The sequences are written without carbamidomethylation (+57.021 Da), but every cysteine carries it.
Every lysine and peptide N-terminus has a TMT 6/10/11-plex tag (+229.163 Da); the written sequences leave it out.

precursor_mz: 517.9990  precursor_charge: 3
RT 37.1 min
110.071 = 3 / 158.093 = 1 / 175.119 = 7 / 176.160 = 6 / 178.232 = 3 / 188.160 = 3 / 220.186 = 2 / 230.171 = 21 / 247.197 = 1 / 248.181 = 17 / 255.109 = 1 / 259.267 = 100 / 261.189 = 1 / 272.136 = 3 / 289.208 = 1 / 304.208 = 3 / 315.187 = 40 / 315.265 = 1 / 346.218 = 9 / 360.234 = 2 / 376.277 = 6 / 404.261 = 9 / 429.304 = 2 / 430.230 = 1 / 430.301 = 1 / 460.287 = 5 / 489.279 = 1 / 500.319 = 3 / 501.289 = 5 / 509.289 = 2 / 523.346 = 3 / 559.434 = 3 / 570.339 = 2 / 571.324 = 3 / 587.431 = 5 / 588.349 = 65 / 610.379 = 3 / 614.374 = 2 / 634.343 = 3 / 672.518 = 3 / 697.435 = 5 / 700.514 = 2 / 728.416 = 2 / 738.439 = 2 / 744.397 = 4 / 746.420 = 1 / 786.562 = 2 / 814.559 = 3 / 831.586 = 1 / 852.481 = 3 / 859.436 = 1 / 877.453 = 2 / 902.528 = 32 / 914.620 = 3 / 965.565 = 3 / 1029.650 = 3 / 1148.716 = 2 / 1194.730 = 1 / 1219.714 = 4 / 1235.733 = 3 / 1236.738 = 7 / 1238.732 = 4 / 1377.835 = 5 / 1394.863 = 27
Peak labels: 376.277: y(1) +K | 523.346: y(2) +F | 610.379: y(3) +S | 738.439: y(4) +Q | 852.481: y(5) +N | 965.565: y(6) +I | 587.431: b(1) +K | 700.514: b(2) +I | 814.559: b(3) +N | 1029.650: b(5) +QS | 559.434: a(1) | 672.518: a(2) | 786.562: a(3) | 230.171: intact tag
Call: KINQSFK
ID confidence: fairly high
Alternatives: nothing close
Chemical formula: C63[13C]12H125N14[15N]3O17; Share of listed intensity explained: 13%

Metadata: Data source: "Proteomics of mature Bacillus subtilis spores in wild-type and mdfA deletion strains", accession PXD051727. The sample was prepared from Bacillus subtilis PY79. Recorded for this sample: strain: PY79; material: mature spores; extract: high pH reversed-phase peptide fraction; fraction: 8. Digest: trypsin. The instrument was Orbitrap Fusion.